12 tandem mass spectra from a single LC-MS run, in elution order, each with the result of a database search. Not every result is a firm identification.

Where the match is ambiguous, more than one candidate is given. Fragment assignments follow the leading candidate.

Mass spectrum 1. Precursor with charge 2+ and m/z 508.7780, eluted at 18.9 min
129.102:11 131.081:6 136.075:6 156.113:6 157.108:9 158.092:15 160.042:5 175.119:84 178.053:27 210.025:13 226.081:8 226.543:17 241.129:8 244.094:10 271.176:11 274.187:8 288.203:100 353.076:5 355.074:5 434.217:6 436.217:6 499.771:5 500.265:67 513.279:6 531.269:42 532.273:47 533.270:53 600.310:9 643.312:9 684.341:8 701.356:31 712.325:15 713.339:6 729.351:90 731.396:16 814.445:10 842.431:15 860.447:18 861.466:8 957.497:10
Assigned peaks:
y1	175.119
y2	288.203
y6	731.396
y7	860.447
b4	513.279
b5	600.310
b6	729.351
b7	842.431
y1-H2O	157.108
y1-NH3	158.092
y2-NH3	271.176
b6-NH3	712.325
a6	701.356
a7	814.445
p-H2O²⁺	499.771
p-NH3²⁺	500.265
int(EN-H2O)	226.081
int(EN)	244.094
Possible sequences: {"RENLSEIR": "99%"}

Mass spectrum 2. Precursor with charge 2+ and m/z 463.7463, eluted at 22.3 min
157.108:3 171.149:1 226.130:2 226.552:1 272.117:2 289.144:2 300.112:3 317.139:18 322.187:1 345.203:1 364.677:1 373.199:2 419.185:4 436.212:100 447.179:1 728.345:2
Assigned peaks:
y2	322.187
y6	728.345
y6²⁺	364.677
y1-H2O	157.108
a2	171.149
Possible sequences: {"VVGPHDFR": "40%", "none of these": "60%"}

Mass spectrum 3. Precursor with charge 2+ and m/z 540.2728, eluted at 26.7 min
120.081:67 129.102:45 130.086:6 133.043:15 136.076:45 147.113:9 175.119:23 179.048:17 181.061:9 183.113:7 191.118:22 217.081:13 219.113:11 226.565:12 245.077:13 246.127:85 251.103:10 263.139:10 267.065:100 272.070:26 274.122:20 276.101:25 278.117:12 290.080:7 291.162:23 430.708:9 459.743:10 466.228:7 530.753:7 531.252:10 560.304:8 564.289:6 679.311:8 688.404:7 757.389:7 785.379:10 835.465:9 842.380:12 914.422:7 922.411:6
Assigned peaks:
y1	147.113
y5	560.304
y6	688.404
y7	835.465
b2	245.077
y1-H2O	129.102
y1-NH3	130.086
a2	217.081
imm F	120.081
Possible sequences: {"DEFKELGNK": "80%", "none of these": "20%"}

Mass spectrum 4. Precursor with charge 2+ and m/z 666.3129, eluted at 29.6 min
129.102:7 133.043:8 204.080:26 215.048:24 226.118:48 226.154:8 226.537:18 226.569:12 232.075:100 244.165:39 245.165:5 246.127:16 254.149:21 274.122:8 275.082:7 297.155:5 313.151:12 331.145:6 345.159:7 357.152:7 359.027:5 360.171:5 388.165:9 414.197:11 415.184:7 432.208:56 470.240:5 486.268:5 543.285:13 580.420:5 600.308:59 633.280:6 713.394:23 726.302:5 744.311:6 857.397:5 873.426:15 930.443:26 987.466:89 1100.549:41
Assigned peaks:
y2	244.165
y5	486.268
y6	543.285
y7	600.308
y8	713.394
y9	873.426
y10	930.443
y11	987.466
y12	1100.549
b2	232.075
b3	345.159
y1-H2O	129.102
y2-H2O	226.154
a2	204.080
int(QP)	226.118
int(C(cam)L-CO)	246.127
int(C(cam)L)	274.122
int(GGC(cam))	275.082
int(C(cam)LG)	331.145
int(C(cam)LGG)	388.165
imm C(cam)	133.043
Possible sequences: {"AC(cam)LGGC(cam)IGGGGQPK": "99%"}

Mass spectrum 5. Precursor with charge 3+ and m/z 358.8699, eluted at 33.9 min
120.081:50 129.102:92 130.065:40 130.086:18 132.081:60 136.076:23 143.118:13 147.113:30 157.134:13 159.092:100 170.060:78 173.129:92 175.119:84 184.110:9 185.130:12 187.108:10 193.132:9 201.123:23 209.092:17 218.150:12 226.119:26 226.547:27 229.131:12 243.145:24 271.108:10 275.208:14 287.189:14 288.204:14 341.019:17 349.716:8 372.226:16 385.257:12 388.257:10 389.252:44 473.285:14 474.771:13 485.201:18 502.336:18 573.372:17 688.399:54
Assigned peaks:
y1	147.113
y2	275.208
y3	389.252
y4	502.336
y5	573.372
y5²⁺	287.189
y6	688.399
y1-H2O	129.102
y1-NH3	130.086
y3-NH3	372.226
imm W	159.092
Possible sequences: {"WTVDAINKK": "99%"}

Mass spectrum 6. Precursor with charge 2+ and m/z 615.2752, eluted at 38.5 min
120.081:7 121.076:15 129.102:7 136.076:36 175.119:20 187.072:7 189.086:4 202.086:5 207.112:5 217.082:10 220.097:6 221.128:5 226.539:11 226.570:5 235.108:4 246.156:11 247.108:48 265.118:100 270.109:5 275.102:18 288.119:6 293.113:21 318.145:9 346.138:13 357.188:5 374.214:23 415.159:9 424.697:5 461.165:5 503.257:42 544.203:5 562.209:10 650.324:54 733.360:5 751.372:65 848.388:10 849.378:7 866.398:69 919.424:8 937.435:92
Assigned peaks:
y1	175.119
y2	246.156
y3	374.214
y4	503.257
y5	650.324
y6	751.372
y7	866.398
y8	937.435
b2	293.113
y3-NH3	357.188
y6-H2O	733.360
y7-H2O	848.388
y7-NH3	849.378
y7-H2O²⁺	424.697
y8-H2O	919.424
b2-H2O	275.102
b3-H2O	346.138
b4-H2O	461.165
b5-H2O	562.209
a2	265.118
int(AD)	187.072
int(DT-CO)	189.086
int(YA-CO)	207.112
int(DT)	217.082
int(YA)	235.108
int(ADT-H2O)	270.109
int(ADT)	288.119
imm F	120.081
imm Y	136.076
Possible sequences: {"EYADTFEQAR": "99%"}

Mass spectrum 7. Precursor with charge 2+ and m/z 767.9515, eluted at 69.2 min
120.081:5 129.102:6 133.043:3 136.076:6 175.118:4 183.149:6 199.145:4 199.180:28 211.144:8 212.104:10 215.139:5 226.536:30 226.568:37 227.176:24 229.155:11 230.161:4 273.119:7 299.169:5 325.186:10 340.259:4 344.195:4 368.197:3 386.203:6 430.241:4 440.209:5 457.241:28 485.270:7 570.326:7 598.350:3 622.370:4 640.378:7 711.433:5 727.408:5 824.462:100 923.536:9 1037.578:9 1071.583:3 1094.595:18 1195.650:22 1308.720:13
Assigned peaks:
y4	430.241
y6	640.378
y7	727.408
y8	824.462
y9	923.536
y10	1037.578
y11	1094.595
y12	1195.650
y13	1308.720
b2	227.176
b3	340.259
b7	711.433
y6-H2O	622.370
a2	199.180
int(PI-CO)	183.149
int(PI)	211.144
int(LT)	215.139
int(TGN)	273.119
int(LTGN)	386.203
Possible sequences: {"IILTGNVPSPIARPS": "99%"}

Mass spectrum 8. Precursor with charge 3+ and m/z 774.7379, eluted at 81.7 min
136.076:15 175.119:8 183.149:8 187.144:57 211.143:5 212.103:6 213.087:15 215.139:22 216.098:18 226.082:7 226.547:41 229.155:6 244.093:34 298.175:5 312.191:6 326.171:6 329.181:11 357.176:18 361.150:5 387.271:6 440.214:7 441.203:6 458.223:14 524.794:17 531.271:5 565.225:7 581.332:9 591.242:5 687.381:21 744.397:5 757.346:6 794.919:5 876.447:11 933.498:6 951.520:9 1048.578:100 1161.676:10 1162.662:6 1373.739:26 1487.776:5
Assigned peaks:
y1	175.119
y3	387.271
y8	951.520
y9	1048.578
y9²⁺	524.794
y10²⁺	581.332
y12	1373.739
y12²⁺	687.381
y13	1487.776
y13²⁺	744.397
y14²⁺	794.919
y15²⁺	876.447
b2	215.139
b3	329.181
b4	458.223
b4-H2O	440.214
b4-NH3	441.203
a2	187.144
int(IP-CO)	183.149
int(IP)	211.143
int(NP)	212.103
int(PD)	213.087
int(TN)	216.098
int(NE-H2O)	226.082
int(NE)	244.093
int(IPS)	298.175
int(PDI)	326.171
int(LNE)	357.176
imm Y	136.076
Possible sequences: {"TLNEIYTNPDIPSSFKDVIR": "99%"}

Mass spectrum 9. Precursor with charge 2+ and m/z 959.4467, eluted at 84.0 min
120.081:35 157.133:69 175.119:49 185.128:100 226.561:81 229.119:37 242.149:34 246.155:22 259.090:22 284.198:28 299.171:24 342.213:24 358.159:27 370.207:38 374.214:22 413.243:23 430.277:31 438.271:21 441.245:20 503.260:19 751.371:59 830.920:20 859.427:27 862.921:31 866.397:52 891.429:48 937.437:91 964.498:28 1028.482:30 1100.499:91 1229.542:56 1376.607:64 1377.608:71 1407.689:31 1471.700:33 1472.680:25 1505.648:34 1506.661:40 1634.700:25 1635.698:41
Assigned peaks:
y1	175.119
y2	246.155
y3	374.214
y4	503.260
y6	751.371
y7	866.397
y8	937.437
y9	1100.499
y10	1229.542
y11	1376.607
y12	1505.648
y13	1634.700
b2	185.128
b3	284.198
b4	413.243
a2	157.133
int(VE)	229.119
int(EE)	259.090
int(VEE)	358.159
imm F	120.081
y11 13C	1377.608
y12 13C	1506.661
y13 13C	1635.698
Possible sequences: {"ALVEEFEYADTFEQAR": "99%"}

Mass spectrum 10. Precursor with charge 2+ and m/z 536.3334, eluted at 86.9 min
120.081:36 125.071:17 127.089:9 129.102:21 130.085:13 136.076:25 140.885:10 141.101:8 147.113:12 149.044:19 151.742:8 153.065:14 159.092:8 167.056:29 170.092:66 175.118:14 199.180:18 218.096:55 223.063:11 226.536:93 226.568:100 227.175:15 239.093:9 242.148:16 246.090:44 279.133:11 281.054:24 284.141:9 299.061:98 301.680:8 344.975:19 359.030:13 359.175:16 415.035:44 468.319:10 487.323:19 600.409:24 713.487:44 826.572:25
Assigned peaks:
y1	147.113
y5	487.323
y6	600.409
y7	713.487
y8	826.572
b2	246.090
b3	359.175
y1-H2O	129.102
y1-NH3	130.085
a2	218.096
int(LGA)	242.148
Possible sequences: {"NMILLGALVK": "99%"}

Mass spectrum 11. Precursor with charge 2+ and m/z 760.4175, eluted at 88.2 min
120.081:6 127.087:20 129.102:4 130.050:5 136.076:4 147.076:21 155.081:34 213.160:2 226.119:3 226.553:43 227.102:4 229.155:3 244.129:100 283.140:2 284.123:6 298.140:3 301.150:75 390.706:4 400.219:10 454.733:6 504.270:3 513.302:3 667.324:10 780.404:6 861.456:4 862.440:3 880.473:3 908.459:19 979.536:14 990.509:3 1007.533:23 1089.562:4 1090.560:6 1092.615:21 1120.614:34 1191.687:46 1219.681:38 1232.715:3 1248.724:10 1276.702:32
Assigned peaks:
y1	147.076
y2	244.129
y3	301.150
y4	400.219
y5	513.302
b5	667.324
b6	780.404
b6²⁺	390.706
b7	908.459
b7²⁺	454.733
b8	1007.533
b8²⁺	504.270
b9	1120.614
b10	1219.681
b11	1276.702
y1-NH3	130.050
y2-H2O	226.119
y2-NH3	227.102
y3-H2O	283.140
y3-NH3	284.123
b8-NH3	990.509
a7	880.473
a8	979.536
a9	1092.615
a10	1191.687
int(GP-CO)	127.087
int(GP)	155.081
int(VL)	213.160
imm F	120.081
Possible sequences: {"RFFSEIQVLVGPQ": "99%"}

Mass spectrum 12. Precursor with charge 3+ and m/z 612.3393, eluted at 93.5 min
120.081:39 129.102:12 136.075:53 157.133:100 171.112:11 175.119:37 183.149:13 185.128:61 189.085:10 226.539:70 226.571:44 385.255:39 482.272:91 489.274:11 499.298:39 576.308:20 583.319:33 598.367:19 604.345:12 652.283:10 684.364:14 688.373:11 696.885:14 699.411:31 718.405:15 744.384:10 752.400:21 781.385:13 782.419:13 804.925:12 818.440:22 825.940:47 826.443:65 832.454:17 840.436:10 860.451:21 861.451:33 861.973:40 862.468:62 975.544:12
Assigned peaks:
y1	175.119
y3	385.255
y4	499.298
y5	598.367
y6	699.411
y7	862.468
y8	975.544
y13²⁺	782.419
y14²⁺	825.940
y15²⁺	861.451
b2	185.128
b8	860.451
y4-NH3	482.272
a2	157.133
a8	832.454
imm Y	136.075
y14²⁺ 13C	826.443
Possible sequences: {"LASENLPLIYTVNPLR with a sodium ion in place of a proton (+21.982 Da) (unlocalised)": "90%"}

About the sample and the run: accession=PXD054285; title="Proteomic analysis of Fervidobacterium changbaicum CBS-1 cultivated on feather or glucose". The sample is from Fervidobacterium changbaicum. Comparative shotgun proteomics of the thermophilic bacterium Fervidobacterium changbaicum CBS-1 grown anaerobically on chicken feather or glucose as sole carbon source. Cellular proteome and exoproteome were analysed to find enzymes involved in feather keratin degradation. Experimental condition: strain: CBS-1; genome: CP026721. The peptides come from proteins digested with trypsin. MS instrument: Orbitrap Exploris 480.